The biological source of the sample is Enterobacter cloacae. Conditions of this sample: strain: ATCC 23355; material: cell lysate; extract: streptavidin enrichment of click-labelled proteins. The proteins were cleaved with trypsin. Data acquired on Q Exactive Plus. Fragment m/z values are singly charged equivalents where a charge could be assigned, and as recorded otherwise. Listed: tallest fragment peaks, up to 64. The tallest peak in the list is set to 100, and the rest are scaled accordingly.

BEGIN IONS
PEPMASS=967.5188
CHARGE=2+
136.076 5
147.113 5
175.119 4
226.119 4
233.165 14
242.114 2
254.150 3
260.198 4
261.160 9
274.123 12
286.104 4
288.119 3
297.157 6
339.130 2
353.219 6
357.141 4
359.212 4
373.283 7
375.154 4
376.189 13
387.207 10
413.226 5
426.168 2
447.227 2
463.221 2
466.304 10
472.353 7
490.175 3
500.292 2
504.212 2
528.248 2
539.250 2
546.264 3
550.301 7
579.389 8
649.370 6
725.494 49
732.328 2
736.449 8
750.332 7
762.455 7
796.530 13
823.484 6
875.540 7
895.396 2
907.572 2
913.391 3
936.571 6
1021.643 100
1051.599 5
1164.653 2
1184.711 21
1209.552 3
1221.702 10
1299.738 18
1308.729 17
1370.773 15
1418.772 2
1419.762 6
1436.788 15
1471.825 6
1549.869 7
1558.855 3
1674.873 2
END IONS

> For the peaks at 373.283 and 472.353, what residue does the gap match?
The distance between the peaks is 99.070, which fits the residue mass of valine (V), 99.068.

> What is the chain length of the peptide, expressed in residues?
Length: 18 residues.

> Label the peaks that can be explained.
147.11 (y1 +K) | 260.20 (y2 +I) | 373.28 (y3 +L) | 472.35 (y4 +V) | 725.49 (y7 +PGV) | 796.53 (y8 +A) | 1021.64 (y10 +PQ) | 1184.71 (y11 +Y) | 1299.74 (y12 +D) | 1370.77 (y13 +A) | 1471.83 (y14 +T) | 1558.86 (y15 +S) | 261.16 (b2 +FL) | 376.19 (b3 +D) | 463.22 (b4 +S) | 750.33 (b7 +TAD) | 913.39 (b8 +Y) | 1209.55 (b11 +PQA) | 907.57 (y9-17) | 546.26 (b5-18) | 732.33 (b7-18) | 895.40 (b8-18) | 233.17 (a2) | 226.12 (int PQ) | 254.15 (int PGV) | 288.12 (int TAD) | 297.16 (int PQA) | 353.22 (int PGVV) | 375.15 (int DSTA) | 466.30 (int PGVVL) | 504.21 (int DYPQ) | 550.30 (int PQAPGV) | 579.39 (int PGVVLI) | 136.08 (imm. Y)

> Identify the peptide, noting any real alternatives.
FLDSTADYPQAPGVVLIK - 99%

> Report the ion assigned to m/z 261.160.
The identity of the m/z 261.160 peak is b2: the first 2 residues (FL), charge 1+.

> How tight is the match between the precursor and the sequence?
Calculation gives m/z 967.5171, hence an error of +1.7 ppm.

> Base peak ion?
You are looking at y10 at m/z 1021.643, which corresponds to the last 10 residues (PQAPGVVLIK), charge 1+.

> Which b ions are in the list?
b2, b3, b4, b7, b8 and b11.